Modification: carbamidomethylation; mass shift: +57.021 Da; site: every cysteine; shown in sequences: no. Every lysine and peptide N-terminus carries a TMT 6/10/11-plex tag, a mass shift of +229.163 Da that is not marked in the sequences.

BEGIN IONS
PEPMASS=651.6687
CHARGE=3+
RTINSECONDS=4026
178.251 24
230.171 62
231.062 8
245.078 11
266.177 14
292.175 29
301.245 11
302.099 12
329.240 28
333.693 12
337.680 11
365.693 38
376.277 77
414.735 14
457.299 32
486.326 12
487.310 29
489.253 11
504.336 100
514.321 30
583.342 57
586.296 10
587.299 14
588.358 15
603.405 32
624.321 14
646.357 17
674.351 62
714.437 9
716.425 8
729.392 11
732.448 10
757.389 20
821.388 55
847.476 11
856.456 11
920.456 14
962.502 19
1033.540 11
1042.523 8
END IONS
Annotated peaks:
* 376.277 = y1
* 504.336 = y2
* 603.405 = y3
* 732.448 = y4
* 847.476 = y5
* 962.502 = y6
* 1033.540 = y7
* 329.240 = b1
* 457.299 = b2
* 514.321 = b3
* 674.351 = b4
* 821.388 = b5
* 920.456 = b6
* 487.310 = y2-NH3
* 714.437 = y4-H2O
* 757.389 = b5-CH4SO
* 856.456 = b6-CH4SO
* 1042.523 = b8-CH4SO
* 301.245 = a1
* 486.326 = a3
* 646.357 = a4
* 231.062 = internal DD
* 245.078 = internal DE
* 302.099 = internal ADD
* 230.171 = whole tag
Assignment: VQGCM[Oxidation]VADDEVQK, 99%
Modified residues: oxidation on M5; Molecular formula: C75[13C]8H139N19[15N]2O28S2; Monoisotopic mass: 1951.9749 Da; Precursor error: +4.8 ppm; Share of listed intensity explained: 71%; Neutral mass: 1951.984 Da

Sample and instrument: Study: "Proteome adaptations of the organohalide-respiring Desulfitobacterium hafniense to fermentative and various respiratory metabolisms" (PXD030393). Species: Desulfitobacterium hafniense DCB-2. Sample conditions: strain: DCB-2; material: cells; extract: OFF-Gel peptide fraction; fraction: 01. The digestion used trypsin. MS2 spectra: HCD, acquired on Orbitrap Fusion Lumos.